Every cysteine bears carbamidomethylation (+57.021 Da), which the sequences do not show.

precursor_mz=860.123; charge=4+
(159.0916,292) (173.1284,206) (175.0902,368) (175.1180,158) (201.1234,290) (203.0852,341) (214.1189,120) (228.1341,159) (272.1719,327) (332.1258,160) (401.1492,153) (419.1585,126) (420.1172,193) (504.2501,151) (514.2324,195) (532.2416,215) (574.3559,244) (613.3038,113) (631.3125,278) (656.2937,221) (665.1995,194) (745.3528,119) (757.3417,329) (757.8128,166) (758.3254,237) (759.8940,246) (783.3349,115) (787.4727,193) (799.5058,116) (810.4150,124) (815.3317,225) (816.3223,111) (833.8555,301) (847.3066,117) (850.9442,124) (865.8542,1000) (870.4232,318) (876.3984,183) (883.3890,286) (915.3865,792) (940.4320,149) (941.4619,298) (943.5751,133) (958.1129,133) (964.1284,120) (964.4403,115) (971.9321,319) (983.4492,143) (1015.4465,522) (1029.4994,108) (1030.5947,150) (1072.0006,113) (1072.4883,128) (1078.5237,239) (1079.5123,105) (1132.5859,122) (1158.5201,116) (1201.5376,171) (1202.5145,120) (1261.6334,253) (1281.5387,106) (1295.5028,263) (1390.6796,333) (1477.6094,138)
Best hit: AMESLVNMCSGDLSLVTDCM(+15.99)EHALTSCHPR (99%)
PTMs: oxidation on M20; Molecular formula: C137H225N41O50S6; Theoretical neutral mass: 3436.4648 Da; Bond coverage: 22 of 29; Protein match: Retinol dehydrogenase 7 (Rdh7, P55006); Species: Rattus norvegicus; Precursor neutral mass: 3436.463 Da; Stretches of unproven order: A1-M2, S10-D12, C19-E21, S26-H28
Peaks accounted for:
175.12 → y1
272.17 → y2
656.29 → y5
757.34 → y6
870.42 → y7
941.46 → y8
1078.52 → y9
757.81 → y12++
815.33 → y13++
865.85 → y14++
915.39 → y15++
971.93 → y16++
1015.45 → y17++
1072.00 → y18++
1201.54 → y21++
1281.54 → y22++
203.09 → b2
332.13 → b3
419.16 → b4
532.24 → b5
631.31 → b6
745.35 → b7
876.40 → b8
1295.50 → b12
783.33 → y13-CH4SO++
833.86 → y14-CH4SO++
883.39 → y15-CH4SO++
983.45 → y17-CH4SO++
401.15 → b4-H2O
514.23 → b5-H2O
613.30 → b6-H2O
1477.61 → b14-H2O
175.09 → a2
504.25 → a5
173.13 → SL-CO internal
201.12 → SL internal
214.12 → VN internal
420.12 → CSGD internal

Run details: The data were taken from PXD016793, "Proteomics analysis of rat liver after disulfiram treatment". Taxon: Rattus norvegicus. The sample: strain: Sprague-Dawley; material: liver; treatment: disulfiram; dose: 100 mg/kg body weight; medium: standard diet; time: 12 weeks. Proteolysis: trypsin. The fragmentation method was HCD, and the measurements were made on Q Exactive.